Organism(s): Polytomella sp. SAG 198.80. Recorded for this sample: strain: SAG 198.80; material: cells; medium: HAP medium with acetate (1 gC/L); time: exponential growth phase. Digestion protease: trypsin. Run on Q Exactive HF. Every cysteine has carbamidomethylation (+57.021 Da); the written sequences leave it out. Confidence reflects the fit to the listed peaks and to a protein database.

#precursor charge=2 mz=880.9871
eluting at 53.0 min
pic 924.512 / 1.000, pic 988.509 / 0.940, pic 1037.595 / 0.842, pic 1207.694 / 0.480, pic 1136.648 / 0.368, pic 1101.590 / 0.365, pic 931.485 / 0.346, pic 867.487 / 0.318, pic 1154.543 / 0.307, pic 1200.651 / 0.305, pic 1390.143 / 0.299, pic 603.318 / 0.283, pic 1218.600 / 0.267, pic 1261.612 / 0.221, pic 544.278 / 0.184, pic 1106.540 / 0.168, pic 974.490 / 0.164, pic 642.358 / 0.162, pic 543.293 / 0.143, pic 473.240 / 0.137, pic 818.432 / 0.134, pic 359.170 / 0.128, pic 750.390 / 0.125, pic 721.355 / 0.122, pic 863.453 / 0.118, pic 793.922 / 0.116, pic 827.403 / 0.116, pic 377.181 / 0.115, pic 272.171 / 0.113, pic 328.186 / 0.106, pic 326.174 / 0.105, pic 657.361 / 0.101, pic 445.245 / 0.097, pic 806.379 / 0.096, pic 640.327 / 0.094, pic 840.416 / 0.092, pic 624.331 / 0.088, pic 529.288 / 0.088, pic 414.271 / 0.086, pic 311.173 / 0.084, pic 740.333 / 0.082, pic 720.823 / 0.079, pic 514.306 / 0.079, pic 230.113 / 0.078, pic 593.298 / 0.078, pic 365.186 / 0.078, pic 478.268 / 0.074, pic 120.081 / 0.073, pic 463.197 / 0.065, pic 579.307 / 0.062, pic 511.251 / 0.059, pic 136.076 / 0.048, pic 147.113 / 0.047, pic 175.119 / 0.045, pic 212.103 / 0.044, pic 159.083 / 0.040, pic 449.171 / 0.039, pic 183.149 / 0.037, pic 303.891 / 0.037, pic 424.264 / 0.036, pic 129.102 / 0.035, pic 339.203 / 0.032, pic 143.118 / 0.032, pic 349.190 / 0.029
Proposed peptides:
* QTFIAVLGPLQDIM(ox)AK | 0.99
Modified residues: oxidation on M14; Calculated monoisotopic mass: 1759.9542 Da; Error: +3.1 ppm; Cleavages seen: 11 of 15; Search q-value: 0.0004; Source protein: cGMP-dependent protein kinase (PPAR00522_LOCUS3358, A0A7S0USJ8); Residues: 283-298; Residues whose order the peaks leave open: Q1-T2, I4-A5, P9-L10, M14-A15
Ions assigned:
pic 924.512 / 1.000 = y9-CH4SO+, pic 988.509 / 0.940 = y9+, pic 1037.595 / 0.842 = y10-CH4SO+, pic 1207.694 / 0.480 = y12-CH4SO+, pic 1136.648 / 0.368 = unknown, pic 1101.590 / 0.365 = y10+, pic 931.485 / 0.346 = y8+, pic 867.487 / 0.318 = y8-CH4SO+, pic 1154.543 / 0.307 = unknown, pic 1200.651 / 0.305 = y11+, pic 1390.143 / 0.299 = unknown, pic 603.318 / 0.283 = unknown, pic 1218.600 / 0.267 = unknown, pic 1261.612 / 0.221 = unknown, pic 544.278 / 0.184 = b5-NH3+, pic 1106.540 / 0.168 = unknown, pic 974.490 / 0.164 = unknown, pic 642.358 / 0.162 = b6-H2O+, pic 543.293 / 0.143 = b5-H2O+, pic 473.240 / 0.137 = b4-NH3+, pic 818.432 / 0.134 = unknown, pic 359.170 / 0.128 = b3-H2O+, pic 750.390 / 0.125 = unknown, pic 721.355 / 0.122 = y6+, pic 863.453 / 0.118 = unknown, pic 793.922 / 0.116 = unknown, pic 827.403 / 0.116 = unknown, pic 377.181 / 0.115 = b3+, pic 272.171 / 0.113 = unknown, pic 328.186 / 0.106 = unknown, pic 326.174 / 0.105 = unknown, pic 657.361 / 0.101 = unknown, pic 445.245 / 0.097 = unknown, pic 806.379 / 0.096 = unknown, pic 640.327 / 0.094 = unknown, pic 840.416 / 0.092 = unknown, pic 624.331 / 0.088 = unknown, pic 529.288 / 0.088 = unknown, pic 414.271 / 0.086 = y4-CH4SO+, pic 311.173 / 0.084 = unknown, pic 740.333 / 0.082 = unknown, pic 720.823 / 0.079 = unknown, pic 514.306 / 0.079 = unknown, pic 230.113 / 0.078 = b2+, pic 593.298 / 0.078 = y5+, pic 365.186 / 0.078 = y3+, pic 478.268 / 0.074 = y4+, pic 120.081 / 0.073 = immonium F, pic 463.197 / 0.065 = unknown, pic 579.307 / 0.062 = unknown, pic 511.251 / 0.059 = unknown, pic 136.076 / 0.048 = unknown, pic 147.113 / 0.047 = y1+, pic 175.119 / 0.045 = unknown, pic 212.103 / 0.044 = b2-H2O+, pic 159.083 / 0.040 = unknown, pic 449.171 / 0.039 = unknown, pic 183.149 / 0.037 = unknown, pic 303.891 / 0.037 = unknown, pic 424.264 / 0.036 = unknown, pic 129.102 / 0.035 = y1-H2O+, pic 339.203 / 0.032 = PLQ internal, pic 143.118 / 0.032 = unknown, pic 349.190 / 0.029 = a3+